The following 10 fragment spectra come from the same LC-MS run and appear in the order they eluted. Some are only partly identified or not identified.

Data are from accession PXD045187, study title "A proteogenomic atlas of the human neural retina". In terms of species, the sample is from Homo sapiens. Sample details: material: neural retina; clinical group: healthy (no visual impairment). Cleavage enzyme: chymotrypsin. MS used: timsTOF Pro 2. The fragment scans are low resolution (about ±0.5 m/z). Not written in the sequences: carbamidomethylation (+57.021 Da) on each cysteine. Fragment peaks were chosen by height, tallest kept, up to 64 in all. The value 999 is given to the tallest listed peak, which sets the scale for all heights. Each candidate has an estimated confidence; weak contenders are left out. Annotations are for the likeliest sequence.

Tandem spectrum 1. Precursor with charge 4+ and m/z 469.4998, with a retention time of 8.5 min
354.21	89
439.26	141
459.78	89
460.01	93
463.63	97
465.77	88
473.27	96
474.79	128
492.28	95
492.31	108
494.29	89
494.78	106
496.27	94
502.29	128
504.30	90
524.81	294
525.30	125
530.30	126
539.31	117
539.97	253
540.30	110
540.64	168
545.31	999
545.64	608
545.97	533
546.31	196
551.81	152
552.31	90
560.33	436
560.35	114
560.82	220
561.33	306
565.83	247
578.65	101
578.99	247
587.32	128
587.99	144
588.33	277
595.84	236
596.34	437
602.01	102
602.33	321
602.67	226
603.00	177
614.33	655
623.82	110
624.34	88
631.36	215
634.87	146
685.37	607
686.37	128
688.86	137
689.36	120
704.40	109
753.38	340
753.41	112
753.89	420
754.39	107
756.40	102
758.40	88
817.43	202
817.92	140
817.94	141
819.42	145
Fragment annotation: none made
Candidate peptides: unknown

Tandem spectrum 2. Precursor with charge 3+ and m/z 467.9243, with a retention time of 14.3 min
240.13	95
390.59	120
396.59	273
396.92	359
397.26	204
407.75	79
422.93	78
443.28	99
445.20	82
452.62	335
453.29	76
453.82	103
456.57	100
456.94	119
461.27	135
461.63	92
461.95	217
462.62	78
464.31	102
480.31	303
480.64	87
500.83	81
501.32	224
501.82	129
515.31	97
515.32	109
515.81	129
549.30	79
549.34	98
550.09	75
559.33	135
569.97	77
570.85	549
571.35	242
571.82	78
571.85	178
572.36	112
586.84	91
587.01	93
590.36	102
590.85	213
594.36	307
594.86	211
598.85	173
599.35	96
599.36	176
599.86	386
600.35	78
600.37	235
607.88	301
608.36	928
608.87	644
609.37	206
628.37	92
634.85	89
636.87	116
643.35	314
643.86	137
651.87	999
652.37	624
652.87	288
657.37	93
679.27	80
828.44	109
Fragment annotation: 590.36 = y5, 480.31 = y8²⁺, 594.36 = y10²⁺, 396.92 = y10³⁺, 651.87 = y11²⁺, 443.28 = b4, 570.85 = b10²⁺, 599.35 = b5 or b11²⁺
Candidate peptides:
1. VDVERGRTVKGW (0.98)

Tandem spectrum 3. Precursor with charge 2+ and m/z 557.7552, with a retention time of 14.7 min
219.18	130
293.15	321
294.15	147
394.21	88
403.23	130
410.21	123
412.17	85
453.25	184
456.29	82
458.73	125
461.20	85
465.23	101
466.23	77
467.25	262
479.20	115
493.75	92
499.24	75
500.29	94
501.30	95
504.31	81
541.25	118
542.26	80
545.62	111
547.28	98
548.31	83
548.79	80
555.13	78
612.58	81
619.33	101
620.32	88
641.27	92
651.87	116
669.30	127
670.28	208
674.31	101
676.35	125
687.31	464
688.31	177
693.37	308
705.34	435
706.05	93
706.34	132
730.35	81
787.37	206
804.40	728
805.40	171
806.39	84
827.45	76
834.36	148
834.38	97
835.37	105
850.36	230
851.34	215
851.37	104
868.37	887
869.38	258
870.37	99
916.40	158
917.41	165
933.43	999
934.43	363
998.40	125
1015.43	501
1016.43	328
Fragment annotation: 868.37 = y7, 1015.43 = y8, 504.31 = b4, 619.33 = b5, 676.35 = b6, 804.40 = b7, 933.43 = b8, 293.15 = y2-H2O, 479.20 = y4-NH3, 850.36 = y7-H2O, 998.40 = y8-NH3, 499.24 = y8-H2O²⁺, 787.37 = b7-NH3, 916.40 = b8-NH3, 219.18 = a2, 548.79 = parent-H2O²⁺, 805.40 = b7 13C, 869.38 = y7 13C, 934.43 = b8 13C, 1016.43 = y8 13C
Candidate peptides:
1. VFKEDGQEY (0.99)

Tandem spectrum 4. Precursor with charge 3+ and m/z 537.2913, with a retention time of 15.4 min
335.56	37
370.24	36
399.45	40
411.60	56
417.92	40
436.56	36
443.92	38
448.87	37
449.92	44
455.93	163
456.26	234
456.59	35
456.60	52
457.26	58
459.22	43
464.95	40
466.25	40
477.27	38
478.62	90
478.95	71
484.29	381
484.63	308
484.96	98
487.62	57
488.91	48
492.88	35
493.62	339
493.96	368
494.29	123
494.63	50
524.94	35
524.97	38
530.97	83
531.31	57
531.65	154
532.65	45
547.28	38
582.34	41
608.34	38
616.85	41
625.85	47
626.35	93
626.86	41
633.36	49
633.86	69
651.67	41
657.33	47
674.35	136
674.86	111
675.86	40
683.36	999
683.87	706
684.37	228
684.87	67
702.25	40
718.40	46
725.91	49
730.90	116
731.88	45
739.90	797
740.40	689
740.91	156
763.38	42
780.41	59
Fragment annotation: none made
Candidate peptides: not identified

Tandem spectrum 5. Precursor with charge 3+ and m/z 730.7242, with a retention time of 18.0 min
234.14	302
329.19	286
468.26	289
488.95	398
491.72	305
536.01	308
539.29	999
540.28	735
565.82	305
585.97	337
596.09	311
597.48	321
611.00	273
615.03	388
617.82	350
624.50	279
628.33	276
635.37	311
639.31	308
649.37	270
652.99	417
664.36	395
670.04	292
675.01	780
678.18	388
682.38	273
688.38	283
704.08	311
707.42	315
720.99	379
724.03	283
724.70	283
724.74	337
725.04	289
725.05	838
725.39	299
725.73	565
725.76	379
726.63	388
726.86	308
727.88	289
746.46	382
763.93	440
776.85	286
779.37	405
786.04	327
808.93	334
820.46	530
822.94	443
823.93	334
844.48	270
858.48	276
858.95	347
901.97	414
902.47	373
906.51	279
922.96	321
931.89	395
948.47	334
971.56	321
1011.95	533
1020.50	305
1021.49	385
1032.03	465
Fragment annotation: 664.36 = y5, 779.37 = y6, 1020.50 = y8, 931.89 = y15²⁺, 1032.03 = y17²⁺, 688.38 = y17³⁺, 329.19 = b3, 971.56 = b8, 585.97 = b10²⁺, 763.93 = b13²⁺, 820.46 = b14²⁺, 844.48 = y14-H2O²⁺, 468.26 = b4-NH3, 725.05 = parent-H2O³⁺
Candidate peptides:
1. KSIRTQEKAQLQDLNDRF (0.90)

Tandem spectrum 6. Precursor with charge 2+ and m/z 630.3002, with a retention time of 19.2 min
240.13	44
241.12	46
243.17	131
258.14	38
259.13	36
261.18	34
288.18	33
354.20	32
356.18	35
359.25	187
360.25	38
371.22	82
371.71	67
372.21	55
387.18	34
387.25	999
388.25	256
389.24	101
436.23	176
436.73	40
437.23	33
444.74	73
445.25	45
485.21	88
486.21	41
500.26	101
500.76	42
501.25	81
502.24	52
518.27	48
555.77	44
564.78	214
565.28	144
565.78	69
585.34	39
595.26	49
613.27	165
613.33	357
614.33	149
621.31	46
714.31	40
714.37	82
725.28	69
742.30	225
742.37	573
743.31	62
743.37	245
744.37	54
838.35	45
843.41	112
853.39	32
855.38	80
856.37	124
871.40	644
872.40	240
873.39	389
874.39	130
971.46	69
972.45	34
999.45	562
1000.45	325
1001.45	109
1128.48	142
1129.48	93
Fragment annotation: 261.18 = y2, 389.24 = y3, 518.27 = y4, 873.39 = y7, 288.18 = b2, 387.25 = b3, 613.33 = b5, 742.37 = b6, 871.40 = b7, 436.23 = b7²⁺, 999.45 = b8, 1128.48 = b9, 564.78 = b9²⁺, 243.17 = y2-H2O, 371.22 = y3-H2O, 855.38 = y7-H2O, 856.37 = y7-NH3, 595.26 = b5-H2O, 725.28 = b6-NH3, 853.39 = b7-H2O, 359.25 = a3, 585.34 = a5, 714.37 = a6, 843.41 = a7, 971.46 = a8, 500.26 = y4-H2O or b8²⁺, 621.31 = parent-H2O²⁺, 388.25 = b3 13C, 614.33 = b5 13C, 743.31 = b6 13C, 872.40 = b7 13C, 874.39 = y7 13C, 1000.45 = b8 13C, 1129.48 = b9 13C
Candidate peptides:
1. RMVPEEEQEL (0.99)

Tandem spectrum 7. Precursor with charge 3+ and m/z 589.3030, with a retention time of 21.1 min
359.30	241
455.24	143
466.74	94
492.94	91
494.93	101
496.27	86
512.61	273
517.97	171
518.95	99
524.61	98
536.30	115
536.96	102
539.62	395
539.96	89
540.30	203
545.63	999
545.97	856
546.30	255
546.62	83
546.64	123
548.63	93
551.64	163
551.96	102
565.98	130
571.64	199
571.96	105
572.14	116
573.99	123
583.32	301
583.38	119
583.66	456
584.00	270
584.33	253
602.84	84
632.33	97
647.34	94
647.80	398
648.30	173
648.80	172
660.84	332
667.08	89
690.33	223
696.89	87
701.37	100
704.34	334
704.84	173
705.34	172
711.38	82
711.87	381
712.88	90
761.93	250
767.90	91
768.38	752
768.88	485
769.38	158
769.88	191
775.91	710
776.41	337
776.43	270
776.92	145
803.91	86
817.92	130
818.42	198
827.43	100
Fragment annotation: 359.30 = y3, 647.34 = y10²⁺, 711.87 = y11²⁺, 775.91 = y12²⁺, 704.34 = b11²⁺, 768.38 = b12²⁺, 817.92 = b13²⁺, 545.63 = b13³⁺, 455.24 = b4-H2O or y4-NH3
Candidate peptides:
1. SQKEDRYEEEIKVL (0.99)

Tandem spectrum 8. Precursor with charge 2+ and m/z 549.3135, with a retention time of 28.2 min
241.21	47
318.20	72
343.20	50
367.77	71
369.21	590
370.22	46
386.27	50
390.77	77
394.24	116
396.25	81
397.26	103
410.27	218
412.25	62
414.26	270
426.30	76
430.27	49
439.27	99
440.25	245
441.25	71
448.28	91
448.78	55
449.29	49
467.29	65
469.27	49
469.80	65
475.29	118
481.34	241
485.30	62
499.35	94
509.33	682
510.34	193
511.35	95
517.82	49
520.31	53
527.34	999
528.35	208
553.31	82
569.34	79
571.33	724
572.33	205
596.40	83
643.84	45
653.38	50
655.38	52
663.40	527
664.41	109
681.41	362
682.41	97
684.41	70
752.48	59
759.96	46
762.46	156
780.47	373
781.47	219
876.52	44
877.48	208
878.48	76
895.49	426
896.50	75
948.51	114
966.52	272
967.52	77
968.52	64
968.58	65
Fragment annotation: 318.20 = y3, 571.33 = y6, 684.41 = y7, 414.26 = b4, 527.34 = b5, 681.41 = b7, 780.47 = b8, 895.49 = b9, 448.28 = b9²⁺, 966.52 = b10, 553.31 = y6-H2O, 396.25 = b4-H2O, 397.26 = b4-NH3, 509.33 = b5-H2O, 663.40 = b7-H2O, 762.46 = b8-H2O, 877.48 = b9-H2O, 948.51 = b10-H2O, 386.27 = a4, 499.35 = a5, 596.40 = a6, 653.38 = a7, 752.48 = a8, 528.35 = b5 13C, 572.33 = y6 13C, 682.41 = b7 13C, 781.47 = b8 13C, 896.50 = b9 13C, 967.52 = b10 13C
Candidate peptides:
1. EGKVLPGVDAL (0.99)

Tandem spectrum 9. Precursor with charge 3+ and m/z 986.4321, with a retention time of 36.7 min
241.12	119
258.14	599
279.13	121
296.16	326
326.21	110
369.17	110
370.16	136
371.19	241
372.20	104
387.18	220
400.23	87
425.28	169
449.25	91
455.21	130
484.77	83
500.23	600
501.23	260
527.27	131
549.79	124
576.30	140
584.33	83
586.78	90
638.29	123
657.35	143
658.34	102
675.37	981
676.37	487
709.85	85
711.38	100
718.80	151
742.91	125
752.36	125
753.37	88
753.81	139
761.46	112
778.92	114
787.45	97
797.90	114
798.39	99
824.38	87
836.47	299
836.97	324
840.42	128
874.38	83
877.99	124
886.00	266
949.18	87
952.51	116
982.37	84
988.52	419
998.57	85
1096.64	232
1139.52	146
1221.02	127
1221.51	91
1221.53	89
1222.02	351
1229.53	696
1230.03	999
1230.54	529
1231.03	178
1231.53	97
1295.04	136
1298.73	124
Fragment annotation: 296.16 = y2, 753.81 = y13²⁺, 874.38 = y15²⁺, 1230.03 = y22²⁺, 371.19 = b3, 500.23 = b4, 1139.52 = b10, 279.13 = y2-NH3, 752.36 = b7-NH3, 1096.64 = b20-H2O²⁺, 501.23 = b4 13C
Candidate peptides:
1. [+42.0106]-AEQEPTAEQLAQIAAENEEDEHSVNY (0.60)
2. something else (0.40)

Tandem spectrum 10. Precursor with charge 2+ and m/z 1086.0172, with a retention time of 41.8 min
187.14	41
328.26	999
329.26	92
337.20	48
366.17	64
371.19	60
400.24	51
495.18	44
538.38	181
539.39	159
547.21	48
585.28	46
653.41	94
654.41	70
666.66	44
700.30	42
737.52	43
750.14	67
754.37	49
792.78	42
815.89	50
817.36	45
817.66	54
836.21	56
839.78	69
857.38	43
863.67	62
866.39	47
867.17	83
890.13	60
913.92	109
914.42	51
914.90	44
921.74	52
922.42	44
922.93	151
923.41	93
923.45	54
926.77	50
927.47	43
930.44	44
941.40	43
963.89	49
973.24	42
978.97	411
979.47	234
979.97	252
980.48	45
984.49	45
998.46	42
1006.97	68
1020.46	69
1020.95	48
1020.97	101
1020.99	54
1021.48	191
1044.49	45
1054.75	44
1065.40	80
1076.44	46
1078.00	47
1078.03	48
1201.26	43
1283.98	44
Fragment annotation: 328.26 = y3, 538.38 = y5, 653.41 = y6, 1044.49 = y9, 930.44 = y17²⁺, 978.97 = y18²⁺, 585.28 = b6, 700.30 = b7, 927.47 = b9, 998.46 = b10, 1020.97 = b19²⁺, 187.14 = a2
Candidate peptides:
1. DVPEGSDKVAEDEFDPIPVL (0.99)